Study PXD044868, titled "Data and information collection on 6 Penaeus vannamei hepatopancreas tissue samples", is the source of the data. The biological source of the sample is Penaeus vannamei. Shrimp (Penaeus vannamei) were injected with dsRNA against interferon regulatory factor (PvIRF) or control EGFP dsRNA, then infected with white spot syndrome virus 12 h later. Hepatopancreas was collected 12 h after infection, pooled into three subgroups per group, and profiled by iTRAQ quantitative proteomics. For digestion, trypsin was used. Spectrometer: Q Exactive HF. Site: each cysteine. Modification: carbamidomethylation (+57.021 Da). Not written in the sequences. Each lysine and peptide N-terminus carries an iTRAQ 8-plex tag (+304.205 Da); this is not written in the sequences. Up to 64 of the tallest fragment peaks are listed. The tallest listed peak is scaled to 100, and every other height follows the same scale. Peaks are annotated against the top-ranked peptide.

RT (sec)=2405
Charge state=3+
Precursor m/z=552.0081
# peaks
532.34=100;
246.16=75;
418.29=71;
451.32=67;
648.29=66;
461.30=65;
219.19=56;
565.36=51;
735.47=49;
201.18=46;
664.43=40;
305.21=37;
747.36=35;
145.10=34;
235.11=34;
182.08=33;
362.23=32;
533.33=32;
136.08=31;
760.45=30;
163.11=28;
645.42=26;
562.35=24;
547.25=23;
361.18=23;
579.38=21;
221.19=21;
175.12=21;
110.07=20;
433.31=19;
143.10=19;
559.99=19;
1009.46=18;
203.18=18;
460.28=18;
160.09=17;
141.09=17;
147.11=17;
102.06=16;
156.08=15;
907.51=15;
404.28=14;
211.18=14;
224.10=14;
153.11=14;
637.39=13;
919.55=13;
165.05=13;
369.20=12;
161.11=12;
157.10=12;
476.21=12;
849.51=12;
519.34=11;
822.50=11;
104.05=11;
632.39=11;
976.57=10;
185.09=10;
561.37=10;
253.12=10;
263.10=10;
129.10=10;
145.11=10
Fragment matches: 451.32 y(1), 579.38 y(2), 822.50 y(5), 460.28 y(6) 2+, 418.29 b(1), 565.36 b(2), 664.43 b(3), 735.47 b(4), 919.55 b(6), 976.57 b(7), 433.31 y(1)-H2O, 561.37 y(2)-H2O, 562.35 y(2)-NH3, 305.21 cleaved tag
Best hit: IFVAPSGVQK [0.99]
Modifications: only the fixed ones | Molecular formula: C63[13C]14H128N18[15N]2O19 | Matched intensity: 26% | Bond coverage: 9 of 9 | Protein match: Probable methylthioribulose-1-phosphate dehydratase (C7M84_005819, A0A423TGS3) | Taxon: Penaeus vannamei | Residues the ladder does not order: none